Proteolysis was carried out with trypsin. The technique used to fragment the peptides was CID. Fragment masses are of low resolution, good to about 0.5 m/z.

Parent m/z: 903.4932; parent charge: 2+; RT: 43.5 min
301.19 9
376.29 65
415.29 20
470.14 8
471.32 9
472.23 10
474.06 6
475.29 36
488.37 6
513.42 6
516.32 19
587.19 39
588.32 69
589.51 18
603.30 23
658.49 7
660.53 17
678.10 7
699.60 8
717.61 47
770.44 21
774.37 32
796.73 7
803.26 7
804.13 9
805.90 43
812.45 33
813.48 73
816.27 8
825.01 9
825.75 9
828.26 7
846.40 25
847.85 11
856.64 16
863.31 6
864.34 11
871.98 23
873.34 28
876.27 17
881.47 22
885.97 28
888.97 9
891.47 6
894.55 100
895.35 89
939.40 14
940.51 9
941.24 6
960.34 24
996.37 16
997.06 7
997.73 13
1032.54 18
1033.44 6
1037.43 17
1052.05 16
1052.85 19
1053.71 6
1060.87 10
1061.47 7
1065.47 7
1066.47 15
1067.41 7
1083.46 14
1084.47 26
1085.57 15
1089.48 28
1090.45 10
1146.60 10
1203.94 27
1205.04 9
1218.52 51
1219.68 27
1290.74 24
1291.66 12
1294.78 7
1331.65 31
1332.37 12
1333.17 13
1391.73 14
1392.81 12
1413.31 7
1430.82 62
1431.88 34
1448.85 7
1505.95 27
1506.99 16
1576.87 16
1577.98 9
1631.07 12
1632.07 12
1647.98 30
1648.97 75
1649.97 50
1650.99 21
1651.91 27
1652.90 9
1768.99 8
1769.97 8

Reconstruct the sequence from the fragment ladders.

The precursor sits at m/z 903.4932 with charge 2+, so the neutral mass is 1804.972 Da.

Reading the y ions from the C-terminus, with water plus a proton (19.018) as the start:
y1 376.29: +357.27 = K(+229.16)
y2 475.29: +99.00 = V
y3 588.32: +113.03 = L/I
y4 717.61: +129.29 = E
y5 846.40: +128.79 = E
y6 1032.54: +186.14 = W
y7 1146.60: +114.06 = N
y9 1290.74: +144.14 = a gap that may be G + S (this step gives no order)
y10 1391.73: +100.99 = T
y11 1505.95: +114.22 = N
Taking the last y ion from MH+ leaves 300.03 = A with the terminal +229.16

With a proton (1.007) as the starting point, the b ladder from the N-terminus reads:
b1 301.19: +300.18 = A with the terminal +229.16
b2 415.29: +114.10 = N
b3 516.32: +101.03 = T
b4 603.30: +86.98 = S
b5 660.53: +57.23 = G
b6 774.37: +113.84 = N
b7 960.34: +185.97 = W
b8 1089.48: +129.14 = E
b9 1218.52: +129.04 = E
b10 1331.65: +113.13 = L/I
b11 1430.82: +99.17 = V
The gap from the last b ion to the whole peptide (MH+, less water) is 357.15, which corresponds to K(+229.16)

Peptide: [+229.1629]-ANTSGNWEELVK[+229.1629] | calculated mass: 1804.973 Da. Caveat: nothing in these steps tells L from I.

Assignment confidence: 0.99
Annotated peaks:
mz,ion
376.29,y1
475.29,y2
588.32,y3
717.61,y4
846.40,y5
1032.54,y6
1146.60,y7
1290.74,y9
1391.73,y10
1505.95,y11
301.19,b1
415.29,b2
516.32,b3
603.30,b4
660.53,b5
774.37,b6
960.34,b7
1089.48,b8
1218.52,b9
1331.65,b10
1430.82,b11
488.37,a3
1061.47,a8
894.55,precursor-H2O++
589.51,y3 13C
1033.44,y6 13C
1090.45,b8 13C
1219.68,b9 13C
1291.66,y9 13C
1392.81,y10 13C
1431.88,b11 13C
1506.99,y11 13C